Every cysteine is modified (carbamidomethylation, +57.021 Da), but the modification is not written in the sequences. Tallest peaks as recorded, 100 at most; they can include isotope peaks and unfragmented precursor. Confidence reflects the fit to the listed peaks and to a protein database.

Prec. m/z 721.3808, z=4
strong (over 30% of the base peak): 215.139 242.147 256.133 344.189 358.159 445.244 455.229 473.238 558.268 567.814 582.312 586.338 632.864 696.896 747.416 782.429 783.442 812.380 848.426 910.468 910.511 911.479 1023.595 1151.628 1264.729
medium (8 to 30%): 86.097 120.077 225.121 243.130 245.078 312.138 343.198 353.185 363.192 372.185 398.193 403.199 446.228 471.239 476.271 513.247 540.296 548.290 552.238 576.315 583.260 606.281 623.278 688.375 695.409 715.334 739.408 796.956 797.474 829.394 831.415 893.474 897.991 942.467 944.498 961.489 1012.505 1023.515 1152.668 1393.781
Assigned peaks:
imm(L/I): 86.097
a2: 215.139
b2-H2O: 225.121
b2: 243.130
internal-ED: 245.078
internal-TQL: 343.198
internal-IED: 358.159
b3-H2O: 372.185
y4: 445.244
b4-H2O: 473.238
y10-NH3^2+: 567.814
y10^2+: 576.315
y5: 582.312
y11^2+: 632.864
y12-NH3^2+: 688.375
y6: 695.409
y12^2+: 696.896
y13^2+: 747.416
y7: 782.429
y14^2+: 796.956
y8-NH3: 893.474
y8: 910.468
b8: 961.489
y10: 1151.628
y11: 1264.729
Candidates, best first:
  ELFTIEDLQNSVTQLQLQSLHAAQR | 0.90
Modifications: none; Chemical formula: C125H204N36O42; Theoretical neutral mass: 2881.4934 Da; Error: +0.2 ppm; Explained intensity: 47%; Bond coverage: 12 of 24; Protein match: DNA excision repair protein ERCC-6-like (ERCC6L, Q2NKX8); Measured neutral mass: 2881.494 Da

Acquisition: The analysed material came from Homo sapiens. Sample details: material: induced pluripotent stem cells; strain: 32R1-P32. For digestion, trypsin was used. Spectra from TripleTOF 5600.